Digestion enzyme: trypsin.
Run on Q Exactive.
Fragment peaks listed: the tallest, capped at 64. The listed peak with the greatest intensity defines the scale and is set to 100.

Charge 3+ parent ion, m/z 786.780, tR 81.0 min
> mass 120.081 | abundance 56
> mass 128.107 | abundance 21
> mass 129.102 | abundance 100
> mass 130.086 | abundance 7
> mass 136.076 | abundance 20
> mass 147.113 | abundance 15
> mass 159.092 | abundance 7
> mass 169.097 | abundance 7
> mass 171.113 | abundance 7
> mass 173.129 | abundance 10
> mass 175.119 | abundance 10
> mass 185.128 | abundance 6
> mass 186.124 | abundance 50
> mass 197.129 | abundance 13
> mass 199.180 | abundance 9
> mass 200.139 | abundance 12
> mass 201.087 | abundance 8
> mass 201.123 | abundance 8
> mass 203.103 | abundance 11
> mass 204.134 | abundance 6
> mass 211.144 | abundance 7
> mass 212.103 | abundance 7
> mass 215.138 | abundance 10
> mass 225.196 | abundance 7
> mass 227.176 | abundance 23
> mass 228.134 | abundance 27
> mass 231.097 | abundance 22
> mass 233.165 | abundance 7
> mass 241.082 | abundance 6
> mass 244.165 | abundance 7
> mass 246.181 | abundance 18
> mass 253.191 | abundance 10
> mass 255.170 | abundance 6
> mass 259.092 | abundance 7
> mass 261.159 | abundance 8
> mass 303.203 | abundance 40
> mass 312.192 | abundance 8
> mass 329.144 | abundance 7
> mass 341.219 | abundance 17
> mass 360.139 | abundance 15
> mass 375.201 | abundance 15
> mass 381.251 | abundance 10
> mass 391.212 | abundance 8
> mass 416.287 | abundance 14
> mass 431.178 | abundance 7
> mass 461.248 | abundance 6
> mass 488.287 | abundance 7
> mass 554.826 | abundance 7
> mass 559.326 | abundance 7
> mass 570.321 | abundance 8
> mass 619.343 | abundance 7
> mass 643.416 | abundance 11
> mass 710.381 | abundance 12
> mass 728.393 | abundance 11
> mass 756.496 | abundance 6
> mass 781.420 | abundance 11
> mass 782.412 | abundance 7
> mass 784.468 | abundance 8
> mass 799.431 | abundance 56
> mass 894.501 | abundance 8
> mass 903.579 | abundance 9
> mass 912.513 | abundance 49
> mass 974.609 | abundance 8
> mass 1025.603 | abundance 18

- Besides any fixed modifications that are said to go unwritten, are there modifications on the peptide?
  Negative.

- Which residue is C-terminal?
  Valine, i.e. V.

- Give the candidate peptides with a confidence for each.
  {"KAQELGTAIITEEAFLNLIGKV": "near certain, 99%"}

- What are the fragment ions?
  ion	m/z
Imm-F	120.081
b(8)	799.431
b(9)	912.513
y(3)	303.203
y(2)	246.181
b(10)	1025.603
internal-LNL	341.219
internal-TEE	360.139
internal-FLN	375.201
y(4)	416.287
b(2)	200.139
b(7)-H2O	710.381
b(7)	728.393
y(6)	643.416
b(8)-H2O	781.420
b(9)-H2O	894.501
b(8)-H2O++	391.212
b(5)	570.321
y(9)	974.609
internal-AQE	329.144
b(8)-NH3	782.412
internal-TEEA	431.178
b(11)-H2O++	554.826
b(12)-H2O++	619.343
internal-FLNL	488.287
y(7)	756.496

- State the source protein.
  DNA ligase (ligA, Q73MH0), residues 624 to 645.

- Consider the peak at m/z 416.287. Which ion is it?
  m/z 416.287: y(4), the last 4 residues (IGKV), charge 1+.

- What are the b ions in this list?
  b2, b5, b7, b8, b9 and b10.

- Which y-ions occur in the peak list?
  y2, y3, y4, y6, y7 and y9.